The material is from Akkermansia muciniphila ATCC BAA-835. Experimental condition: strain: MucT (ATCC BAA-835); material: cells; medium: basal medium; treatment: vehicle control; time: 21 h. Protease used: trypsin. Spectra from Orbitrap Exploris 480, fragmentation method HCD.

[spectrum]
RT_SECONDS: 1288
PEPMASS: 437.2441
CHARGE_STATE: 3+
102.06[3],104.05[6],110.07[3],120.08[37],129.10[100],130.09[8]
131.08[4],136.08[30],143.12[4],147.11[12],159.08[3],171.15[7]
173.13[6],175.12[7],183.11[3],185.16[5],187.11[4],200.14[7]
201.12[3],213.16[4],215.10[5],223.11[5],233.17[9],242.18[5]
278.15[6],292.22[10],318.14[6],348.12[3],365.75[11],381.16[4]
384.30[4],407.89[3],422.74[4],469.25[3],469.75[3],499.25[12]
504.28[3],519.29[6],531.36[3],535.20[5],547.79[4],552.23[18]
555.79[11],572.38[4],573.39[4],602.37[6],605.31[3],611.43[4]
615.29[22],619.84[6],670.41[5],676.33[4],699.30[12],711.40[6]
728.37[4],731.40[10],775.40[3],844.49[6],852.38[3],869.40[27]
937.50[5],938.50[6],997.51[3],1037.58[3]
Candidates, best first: {"AKLKGLFNGCMK": 0.99}
PTMs: none; Calculated monoisotopic mass: 1308.7046 Da; Matched intensity: 52%; Backbone bonds with an ion: 9 of 11; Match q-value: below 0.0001; Protein: Phosphoenolpyruvate carboxykinase [GTP] (pckG, B2URF0)
Explained peaks: y(1)-H2O at 129.10, F immonium at 120.08, y(8) at 869.40, y(5) at 552.23, y(9)++ at 499.25, y(6) at 699.30, y(1) at 147.11, y(10)++ at 555.79, y(1)-NH3 at 130.09, b(2) at 200.14, M immonium at 104.05, y(2) at 278.15, y(11)++ at 619.84, y(5)-NH3 at 535.20, y(3) at 381.16, b(6) at 611.43, y(8)-NH3 at 852.38, b(2)-NH3 at 183.11